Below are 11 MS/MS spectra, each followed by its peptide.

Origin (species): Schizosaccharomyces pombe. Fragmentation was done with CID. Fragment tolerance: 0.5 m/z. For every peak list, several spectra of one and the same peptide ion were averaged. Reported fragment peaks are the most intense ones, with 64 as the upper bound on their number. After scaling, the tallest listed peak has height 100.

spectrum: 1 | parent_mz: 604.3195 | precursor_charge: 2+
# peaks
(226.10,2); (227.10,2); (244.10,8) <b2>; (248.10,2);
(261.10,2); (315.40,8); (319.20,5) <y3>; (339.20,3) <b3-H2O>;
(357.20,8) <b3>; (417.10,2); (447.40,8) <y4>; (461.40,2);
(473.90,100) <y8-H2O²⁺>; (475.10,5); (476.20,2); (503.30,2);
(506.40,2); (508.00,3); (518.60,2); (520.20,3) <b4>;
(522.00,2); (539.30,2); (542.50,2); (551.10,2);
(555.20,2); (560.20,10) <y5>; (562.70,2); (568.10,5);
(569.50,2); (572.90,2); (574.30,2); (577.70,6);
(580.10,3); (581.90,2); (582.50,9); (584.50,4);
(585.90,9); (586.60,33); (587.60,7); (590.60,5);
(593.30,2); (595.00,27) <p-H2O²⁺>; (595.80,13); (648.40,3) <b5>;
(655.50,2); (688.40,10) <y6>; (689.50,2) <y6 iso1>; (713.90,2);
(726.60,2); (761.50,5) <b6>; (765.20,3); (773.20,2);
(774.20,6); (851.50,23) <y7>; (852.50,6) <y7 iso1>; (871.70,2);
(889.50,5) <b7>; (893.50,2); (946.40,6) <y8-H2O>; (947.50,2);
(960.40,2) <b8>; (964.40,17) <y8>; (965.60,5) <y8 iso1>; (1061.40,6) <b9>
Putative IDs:
  DQLYQLQATK - 99%
Elemental formula: C53H86N14O18
Theoretical neutral mass: 1206.6245 Da
Bond coverage: 8 of 9

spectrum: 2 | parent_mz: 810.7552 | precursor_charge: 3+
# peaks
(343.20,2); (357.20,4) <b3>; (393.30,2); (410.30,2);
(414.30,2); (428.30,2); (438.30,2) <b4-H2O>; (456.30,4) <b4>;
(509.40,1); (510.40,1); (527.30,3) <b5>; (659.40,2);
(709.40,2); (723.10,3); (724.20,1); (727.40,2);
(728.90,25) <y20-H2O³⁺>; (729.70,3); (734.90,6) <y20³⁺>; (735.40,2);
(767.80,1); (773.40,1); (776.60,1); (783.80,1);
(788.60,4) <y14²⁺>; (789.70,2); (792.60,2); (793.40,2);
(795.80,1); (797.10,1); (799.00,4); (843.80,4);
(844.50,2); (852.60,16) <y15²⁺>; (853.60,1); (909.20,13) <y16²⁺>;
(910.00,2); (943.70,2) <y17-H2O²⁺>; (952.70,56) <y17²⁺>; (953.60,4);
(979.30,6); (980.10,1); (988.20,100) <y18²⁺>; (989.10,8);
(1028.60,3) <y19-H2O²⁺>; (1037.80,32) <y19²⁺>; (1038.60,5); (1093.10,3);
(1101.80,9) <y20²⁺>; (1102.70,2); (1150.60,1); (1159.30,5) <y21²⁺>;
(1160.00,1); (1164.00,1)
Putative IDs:
  IDQVASLQEVESVTQALFHTSK - 90%
Elemental formula: C106H172N28O37
Theoretical neutral mass: 2429.2438 Da
Bond coverage: 8 of 21

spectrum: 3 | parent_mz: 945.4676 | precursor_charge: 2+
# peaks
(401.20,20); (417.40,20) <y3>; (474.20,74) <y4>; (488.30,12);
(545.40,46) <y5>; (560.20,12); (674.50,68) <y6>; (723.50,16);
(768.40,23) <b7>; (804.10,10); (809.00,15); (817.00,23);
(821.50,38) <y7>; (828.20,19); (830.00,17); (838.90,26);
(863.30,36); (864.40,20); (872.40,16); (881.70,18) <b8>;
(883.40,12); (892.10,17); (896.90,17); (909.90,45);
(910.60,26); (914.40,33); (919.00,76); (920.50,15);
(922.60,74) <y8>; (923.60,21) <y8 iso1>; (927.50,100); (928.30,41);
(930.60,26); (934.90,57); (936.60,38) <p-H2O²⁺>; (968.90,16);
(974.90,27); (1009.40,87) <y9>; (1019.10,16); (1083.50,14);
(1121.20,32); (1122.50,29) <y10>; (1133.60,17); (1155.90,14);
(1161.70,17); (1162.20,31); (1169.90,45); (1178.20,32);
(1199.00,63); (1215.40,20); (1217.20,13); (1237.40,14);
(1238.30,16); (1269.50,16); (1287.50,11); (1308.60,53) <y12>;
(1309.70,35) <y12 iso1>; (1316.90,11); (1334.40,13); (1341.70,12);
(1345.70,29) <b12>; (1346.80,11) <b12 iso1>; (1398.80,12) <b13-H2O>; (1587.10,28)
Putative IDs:
  FAYSLADLSTFEAGLER - 99%
Elemental formula: C86H128N20O28
Theoretical neutral mass: 1888.9207 Da
Bond coverage: 9 of 16

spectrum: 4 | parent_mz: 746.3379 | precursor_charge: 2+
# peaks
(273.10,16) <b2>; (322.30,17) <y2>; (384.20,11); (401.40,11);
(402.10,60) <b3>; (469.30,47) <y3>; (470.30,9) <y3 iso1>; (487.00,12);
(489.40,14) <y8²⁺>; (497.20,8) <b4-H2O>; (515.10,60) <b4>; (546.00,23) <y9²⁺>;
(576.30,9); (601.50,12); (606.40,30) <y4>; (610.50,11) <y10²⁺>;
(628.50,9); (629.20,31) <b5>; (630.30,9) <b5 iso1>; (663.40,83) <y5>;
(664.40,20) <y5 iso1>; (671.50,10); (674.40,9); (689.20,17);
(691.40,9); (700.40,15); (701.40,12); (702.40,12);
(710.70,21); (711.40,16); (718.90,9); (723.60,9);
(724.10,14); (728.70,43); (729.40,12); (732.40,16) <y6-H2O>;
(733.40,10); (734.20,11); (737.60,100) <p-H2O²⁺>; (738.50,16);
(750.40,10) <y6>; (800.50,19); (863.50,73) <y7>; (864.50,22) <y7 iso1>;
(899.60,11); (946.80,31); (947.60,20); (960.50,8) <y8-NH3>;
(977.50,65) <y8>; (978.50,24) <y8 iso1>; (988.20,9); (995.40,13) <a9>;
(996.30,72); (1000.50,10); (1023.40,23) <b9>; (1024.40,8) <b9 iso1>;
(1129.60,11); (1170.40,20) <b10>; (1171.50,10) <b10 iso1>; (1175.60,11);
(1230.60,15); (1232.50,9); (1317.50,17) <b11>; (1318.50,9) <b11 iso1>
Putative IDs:
  C[Pyro-carbamidomethyl]EELNISGHFFR - 99%
Theoretical neutral mass: 1490.6612 Da
Bond coverage: 10 of 11

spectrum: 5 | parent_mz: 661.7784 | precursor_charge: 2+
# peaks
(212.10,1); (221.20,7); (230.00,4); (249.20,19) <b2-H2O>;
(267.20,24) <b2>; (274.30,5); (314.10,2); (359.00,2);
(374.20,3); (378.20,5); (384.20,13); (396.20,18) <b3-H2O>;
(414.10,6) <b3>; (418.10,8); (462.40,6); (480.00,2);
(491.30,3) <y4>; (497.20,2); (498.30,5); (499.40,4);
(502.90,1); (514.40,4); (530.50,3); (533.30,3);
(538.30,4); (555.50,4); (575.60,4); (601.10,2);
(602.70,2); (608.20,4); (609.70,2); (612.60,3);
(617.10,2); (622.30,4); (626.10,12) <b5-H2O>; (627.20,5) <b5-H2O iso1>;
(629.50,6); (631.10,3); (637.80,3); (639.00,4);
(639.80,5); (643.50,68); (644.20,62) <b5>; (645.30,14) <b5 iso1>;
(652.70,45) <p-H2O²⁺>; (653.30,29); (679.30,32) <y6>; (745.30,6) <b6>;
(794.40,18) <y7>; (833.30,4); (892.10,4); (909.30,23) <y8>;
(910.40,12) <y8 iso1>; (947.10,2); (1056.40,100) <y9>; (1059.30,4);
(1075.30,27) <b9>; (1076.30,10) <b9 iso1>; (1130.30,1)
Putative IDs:
  HEFDDTSNETK - 99%
Elemental formula: C54H79N15O24
Theoretical neutral mass: 1321.5422 Da
Bond coverage: 7 of 10

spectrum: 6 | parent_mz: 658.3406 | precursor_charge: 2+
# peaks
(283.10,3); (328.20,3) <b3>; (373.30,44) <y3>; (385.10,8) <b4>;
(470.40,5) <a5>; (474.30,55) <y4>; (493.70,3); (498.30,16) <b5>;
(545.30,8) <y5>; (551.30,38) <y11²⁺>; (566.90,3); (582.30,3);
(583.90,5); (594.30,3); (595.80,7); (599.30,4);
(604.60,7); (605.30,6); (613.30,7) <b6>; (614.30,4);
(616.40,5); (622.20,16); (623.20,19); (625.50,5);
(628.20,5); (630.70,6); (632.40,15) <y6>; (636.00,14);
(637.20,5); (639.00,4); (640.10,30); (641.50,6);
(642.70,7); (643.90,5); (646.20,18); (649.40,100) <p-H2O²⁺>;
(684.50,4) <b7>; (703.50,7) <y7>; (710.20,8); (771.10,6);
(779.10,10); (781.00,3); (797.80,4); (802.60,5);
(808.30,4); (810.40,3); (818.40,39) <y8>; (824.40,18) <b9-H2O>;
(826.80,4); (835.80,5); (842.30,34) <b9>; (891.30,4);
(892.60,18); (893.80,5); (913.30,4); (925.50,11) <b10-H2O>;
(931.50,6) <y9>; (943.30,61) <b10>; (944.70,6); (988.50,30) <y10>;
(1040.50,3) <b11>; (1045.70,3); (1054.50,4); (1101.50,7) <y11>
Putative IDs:
  DVIGIDASATPEK - 99%
Elemental formula: C56H94N14O22
Theoretical neutral mass: 1314.6667 Da
Bond coverage: 10 of 12

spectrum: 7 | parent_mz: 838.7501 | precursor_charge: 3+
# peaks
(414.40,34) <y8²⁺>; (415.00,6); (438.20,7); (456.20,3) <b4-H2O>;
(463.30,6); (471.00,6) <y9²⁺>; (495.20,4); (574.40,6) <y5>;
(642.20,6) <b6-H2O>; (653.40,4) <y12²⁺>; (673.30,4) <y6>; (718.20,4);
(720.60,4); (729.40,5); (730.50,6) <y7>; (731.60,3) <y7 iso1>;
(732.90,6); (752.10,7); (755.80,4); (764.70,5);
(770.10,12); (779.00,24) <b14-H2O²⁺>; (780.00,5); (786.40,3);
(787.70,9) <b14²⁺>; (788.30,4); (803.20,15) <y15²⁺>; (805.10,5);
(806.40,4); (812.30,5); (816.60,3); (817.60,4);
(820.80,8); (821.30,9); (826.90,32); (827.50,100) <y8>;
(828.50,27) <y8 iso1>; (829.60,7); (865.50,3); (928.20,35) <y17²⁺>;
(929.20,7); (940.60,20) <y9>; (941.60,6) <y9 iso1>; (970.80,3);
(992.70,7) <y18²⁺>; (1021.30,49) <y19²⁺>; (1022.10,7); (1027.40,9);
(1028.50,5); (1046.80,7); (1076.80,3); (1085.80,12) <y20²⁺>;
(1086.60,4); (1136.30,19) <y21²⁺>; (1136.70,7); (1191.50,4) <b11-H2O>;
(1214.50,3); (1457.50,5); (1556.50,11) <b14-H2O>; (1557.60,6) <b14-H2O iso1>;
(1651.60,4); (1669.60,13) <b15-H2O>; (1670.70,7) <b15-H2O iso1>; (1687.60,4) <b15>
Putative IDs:
  ENTEGEYSGIEHEVIPGVVQSIK - 99%
Elemental formula: C109H172N28O40
Theoretical neutral mass: 2513.2286 Da
Bond coverage: 12 of 22

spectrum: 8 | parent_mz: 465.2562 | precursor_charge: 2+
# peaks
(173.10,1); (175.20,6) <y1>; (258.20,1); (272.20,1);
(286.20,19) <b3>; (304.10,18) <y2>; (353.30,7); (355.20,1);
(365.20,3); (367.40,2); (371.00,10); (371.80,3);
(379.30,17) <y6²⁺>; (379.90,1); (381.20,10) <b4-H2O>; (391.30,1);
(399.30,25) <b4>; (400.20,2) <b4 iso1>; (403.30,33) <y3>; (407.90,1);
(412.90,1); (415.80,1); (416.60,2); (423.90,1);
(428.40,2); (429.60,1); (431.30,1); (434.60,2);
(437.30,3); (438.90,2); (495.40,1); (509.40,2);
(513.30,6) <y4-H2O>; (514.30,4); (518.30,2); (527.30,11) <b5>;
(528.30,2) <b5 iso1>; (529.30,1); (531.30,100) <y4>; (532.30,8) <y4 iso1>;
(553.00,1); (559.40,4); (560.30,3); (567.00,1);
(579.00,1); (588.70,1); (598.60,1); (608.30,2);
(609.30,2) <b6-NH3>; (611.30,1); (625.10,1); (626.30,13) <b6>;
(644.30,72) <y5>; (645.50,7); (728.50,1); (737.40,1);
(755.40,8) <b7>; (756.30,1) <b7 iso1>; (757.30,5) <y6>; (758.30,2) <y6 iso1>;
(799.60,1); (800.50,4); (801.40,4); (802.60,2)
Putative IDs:
  GDIIQVER - 99%
Elemental formula: C39H68N12O14
Theoretical neutral mass: 928.4978 Da
Bond coverage: 6 of 7

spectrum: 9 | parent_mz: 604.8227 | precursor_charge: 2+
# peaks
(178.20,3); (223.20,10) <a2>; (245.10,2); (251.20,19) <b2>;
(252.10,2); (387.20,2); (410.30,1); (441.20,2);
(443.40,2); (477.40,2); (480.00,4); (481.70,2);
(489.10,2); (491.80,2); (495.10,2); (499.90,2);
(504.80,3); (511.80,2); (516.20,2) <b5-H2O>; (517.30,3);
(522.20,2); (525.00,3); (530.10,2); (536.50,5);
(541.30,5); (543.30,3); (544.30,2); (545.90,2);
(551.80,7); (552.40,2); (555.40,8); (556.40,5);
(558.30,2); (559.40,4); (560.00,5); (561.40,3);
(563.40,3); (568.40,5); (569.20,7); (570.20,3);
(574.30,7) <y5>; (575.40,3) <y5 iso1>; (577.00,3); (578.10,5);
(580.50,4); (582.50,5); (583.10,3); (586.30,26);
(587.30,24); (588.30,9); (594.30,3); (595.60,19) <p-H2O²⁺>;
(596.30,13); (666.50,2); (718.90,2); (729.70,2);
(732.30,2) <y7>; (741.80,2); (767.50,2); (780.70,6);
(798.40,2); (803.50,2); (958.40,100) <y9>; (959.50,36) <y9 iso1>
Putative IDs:
  HIPEGTALSQR - 95%
Elemental formula: C51H85N17O17
Theoretical neutral mass: 1207.6309 Da
Bond coverage: 3 of 10

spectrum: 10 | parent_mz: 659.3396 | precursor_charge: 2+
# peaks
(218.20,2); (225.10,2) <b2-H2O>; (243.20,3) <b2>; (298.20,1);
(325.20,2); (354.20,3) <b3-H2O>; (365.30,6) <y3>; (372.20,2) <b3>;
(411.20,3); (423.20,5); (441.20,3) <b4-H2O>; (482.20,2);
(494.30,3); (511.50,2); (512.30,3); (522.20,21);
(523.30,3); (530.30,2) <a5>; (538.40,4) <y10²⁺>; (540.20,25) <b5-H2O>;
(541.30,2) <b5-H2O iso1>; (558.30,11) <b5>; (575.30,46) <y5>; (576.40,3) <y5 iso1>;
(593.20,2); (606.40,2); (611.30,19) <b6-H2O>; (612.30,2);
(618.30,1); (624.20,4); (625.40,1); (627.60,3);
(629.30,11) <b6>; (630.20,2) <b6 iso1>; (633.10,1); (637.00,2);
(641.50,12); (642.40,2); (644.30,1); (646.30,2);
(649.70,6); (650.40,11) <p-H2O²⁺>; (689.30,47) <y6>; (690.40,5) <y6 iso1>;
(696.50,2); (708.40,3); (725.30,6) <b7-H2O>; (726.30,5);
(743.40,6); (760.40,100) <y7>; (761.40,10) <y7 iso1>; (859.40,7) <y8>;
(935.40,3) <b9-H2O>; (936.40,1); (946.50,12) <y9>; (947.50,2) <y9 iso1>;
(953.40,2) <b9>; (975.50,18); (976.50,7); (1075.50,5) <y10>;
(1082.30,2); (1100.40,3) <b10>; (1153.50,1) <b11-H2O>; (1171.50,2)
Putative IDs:
  ELESVANPIM[Oxidation]AK - 99%
Elemental formula: C56H96N14O20S
Theoretical neutral mass: 1316.6646 Da
Bond coverage: 8 of 11

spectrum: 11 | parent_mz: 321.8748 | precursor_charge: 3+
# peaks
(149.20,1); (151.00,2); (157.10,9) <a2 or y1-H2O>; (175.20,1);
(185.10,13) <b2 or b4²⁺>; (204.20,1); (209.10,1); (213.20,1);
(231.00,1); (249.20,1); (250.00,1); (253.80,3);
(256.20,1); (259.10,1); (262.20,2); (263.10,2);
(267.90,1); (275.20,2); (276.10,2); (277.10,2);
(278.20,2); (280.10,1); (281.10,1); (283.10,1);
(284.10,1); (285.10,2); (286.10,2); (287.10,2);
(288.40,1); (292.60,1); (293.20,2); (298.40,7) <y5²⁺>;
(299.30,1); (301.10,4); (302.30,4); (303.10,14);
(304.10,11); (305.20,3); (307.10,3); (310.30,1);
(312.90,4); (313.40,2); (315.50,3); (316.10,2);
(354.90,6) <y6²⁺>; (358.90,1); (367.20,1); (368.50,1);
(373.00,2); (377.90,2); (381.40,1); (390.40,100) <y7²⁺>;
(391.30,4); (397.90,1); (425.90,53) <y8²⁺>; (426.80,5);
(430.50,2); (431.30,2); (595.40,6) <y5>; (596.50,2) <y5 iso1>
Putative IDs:
  IAAIGIHLR - 99%
Elemental formula: C44H78N14O10
Theoretical neutral mass: 962.6025 Da
Bond coverage: 4 of 8